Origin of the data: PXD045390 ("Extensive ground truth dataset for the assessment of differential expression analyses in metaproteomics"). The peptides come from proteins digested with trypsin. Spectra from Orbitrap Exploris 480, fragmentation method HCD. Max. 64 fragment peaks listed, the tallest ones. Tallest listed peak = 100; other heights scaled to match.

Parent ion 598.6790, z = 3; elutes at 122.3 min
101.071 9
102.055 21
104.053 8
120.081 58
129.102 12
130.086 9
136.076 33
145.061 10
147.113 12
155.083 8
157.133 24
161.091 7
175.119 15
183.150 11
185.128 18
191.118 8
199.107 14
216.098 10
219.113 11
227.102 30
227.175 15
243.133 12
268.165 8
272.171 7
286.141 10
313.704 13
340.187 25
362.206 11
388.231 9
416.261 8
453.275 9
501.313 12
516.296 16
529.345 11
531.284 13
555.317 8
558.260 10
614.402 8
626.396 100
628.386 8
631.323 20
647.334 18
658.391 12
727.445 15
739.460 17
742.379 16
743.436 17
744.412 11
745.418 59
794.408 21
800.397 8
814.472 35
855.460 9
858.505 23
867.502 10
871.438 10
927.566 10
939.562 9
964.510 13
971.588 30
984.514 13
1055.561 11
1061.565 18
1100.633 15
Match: IAPIM[+15.9949]AEIEALPLLQR 99%
Mods: oxidation on M5; Matched intensity: 27%; Backbone bonds with an ion: 8 of 15; Precursor neutral mass: 1793.015 Da; Order not fixed by the main ion series: I1-A2, P3-E7, A10-L11, L14-Q15
Assignments:
101.071 9 imm Q
102.055 21 imm E
104.053 8 imm M
120.081 58 ?
129.102 12 ?
130.086 9 ?
136.076 33 ?
145.061 10 ?
147.113 12 ?
155.083 8 ?
157.133 24 a2
161.091 7 ?
175.119 15 y1
183.150 11 ?
185.128 18 b2
191.118 8 ?
199.107 14 ?
216.098 10 ?
219.113 11 ?
227.102 30 ?
227.175 15 ?
243.133 12 ?
268.165 8 ?
272.171 7 ?
286.141 10 ?
313.704 13 y5++
340.187 25 ?
362.206 11 ?
388.231 9 ?
416.261 8 y3
453.275 9 ?
501.313 12 ?
516.296 16 ?
529.345 11 y4
531.284 13 ?
555.317 8 ?
558.260 10 PIM[+15.9949]AE internal
614.402 8 ?
626.396 100 y5
628.386 8 ?
631.323 20 ?
647.334 18 ?
658.391 12 ?
727.445 15 ?
739.460 17 ?
742.379 16 b7
743.436 17 ?
744.412 11 ?
745.418 59 ?
794.408 21 ?
800.397 8 ?
814.472 35 ?
855.460 9 b8
858.505 23 ?
867.502 10 ?
871.438 10 ?
927.566 10 ?
939.562 9 y8
964.510 13 ?
971.588 30 ?
984.514 13 b9
1055.561 11 ?
1061.565 18 ?
1100.633 15 ?
Likely co-fragmented peptide: AFYLAVAPGIFGDISQK, charge 3, m/z 599.66; its peaks: y1 147.113, b2 219.113, y3 362.206, y6 647.334, y7 794.408, y9 964.510, y10 1061.565